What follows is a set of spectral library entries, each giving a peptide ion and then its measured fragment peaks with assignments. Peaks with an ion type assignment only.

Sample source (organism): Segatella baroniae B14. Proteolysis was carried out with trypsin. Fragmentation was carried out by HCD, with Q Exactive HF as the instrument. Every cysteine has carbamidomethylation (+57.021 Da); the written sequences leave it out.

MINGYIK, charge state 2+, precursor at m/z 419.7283
84.081 12 imm K-NH3
86.097 46 imm L/I
87.056 2 imm N
104.053 66 imm M
129.102 16 y1-H2O
130.086 11 y1-NH3
136.076 48 imm Y
147.113 20 y1
172.072 7 internal NG
200.139 3 internal IN-CO
217.137 100 a2
221.092 2 internal GY
228.134 2 internal IN
242.186 3 y2-H2O
245.132 8 b2
260.197 18 y2
285.156 3 internal ING
335.135 33 internal NGY
423.260 3 y3
448.220 7 internal INGY
480.282 7 y4
577.298 6 y5-NH3
594.325 27 y5
707.411 10 y6
ID confidence: 0.99